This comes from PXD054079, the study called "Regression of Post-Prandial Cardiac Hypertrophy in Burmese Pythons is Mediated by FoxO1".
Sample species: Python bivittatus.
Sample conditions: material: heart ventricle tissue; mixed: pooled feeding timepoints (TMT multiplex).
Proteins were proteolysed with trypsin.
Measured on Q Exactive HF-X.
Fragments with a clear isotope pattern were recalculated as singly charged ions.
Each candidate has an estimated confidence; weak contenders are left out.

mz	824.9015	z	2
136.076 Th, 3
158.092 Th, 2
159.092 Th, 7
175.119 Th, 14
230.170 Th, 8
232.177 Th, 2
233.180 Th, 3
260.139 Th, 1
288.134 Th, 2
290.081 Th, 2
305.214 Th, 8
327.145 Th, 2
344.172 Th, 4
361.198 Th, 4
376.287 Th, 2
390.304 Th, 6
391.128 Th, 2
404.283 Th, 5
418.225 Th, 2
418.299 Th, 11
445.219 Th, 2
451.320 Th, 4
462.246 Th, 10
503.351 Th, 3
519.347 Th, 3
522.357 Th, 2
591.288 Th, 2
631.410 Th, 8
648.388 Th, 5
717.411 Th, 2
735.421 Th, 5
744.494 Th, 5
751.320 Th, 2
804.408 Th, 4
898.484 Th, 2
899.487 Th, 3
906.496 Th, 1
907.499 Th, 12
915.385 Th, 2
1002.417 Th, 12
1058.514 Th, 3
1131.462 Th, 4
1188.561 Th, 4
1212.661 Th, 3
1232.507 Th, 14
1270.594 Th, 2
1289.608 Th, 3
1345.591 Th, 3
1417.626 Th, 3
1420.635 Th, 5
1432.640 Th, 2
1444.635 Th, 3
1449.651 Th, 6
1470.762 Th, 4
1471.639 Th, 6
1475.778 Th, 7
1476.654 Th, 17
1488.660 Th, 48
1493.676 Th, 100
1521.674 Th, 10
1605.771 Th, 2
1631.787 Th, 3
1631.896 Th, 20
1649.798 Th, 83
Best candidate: [+304.2071]-LTESYC[+57.0215]ETWR
How sure: 99%
PTMs: a TMTpro tag on the N-terminus and carbamidomethylation on C6 | Chemical formula: C66[13C]7H110N16[15N]2O23S | Monoisotopic mass: 1647.7887 Da | Precursor mass error: -0.2 ppm | Bonds covered: 9 of 9 | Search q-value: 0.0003 | Protein match: Collagen alpha-1(XVIII) chain (COL18A1, A0A9F2WEF8) | Measured neutral mass: 1647.788 Da | Order not shown by the fragments: none
Peaks accounted for: 136.076 is imm Y; 158.092 is y1-NH3; 159.092 is imm W; 175.119 is y1; 305.214 is whole tag; 344.172 is y2-NH3; 361.198 is y2; 390.304 is a1; 418.299 is b1; 445.219 is y3-NH3; 462.246 is y3; 519.347 is b2; 591.288 is y4; 648.388 is b3; 717.411 is b4-H2O; 735.421 is b4; 751.320 is y5; 898.484 is b5; 1058.514 is b6; 1270.594 is b8-H2O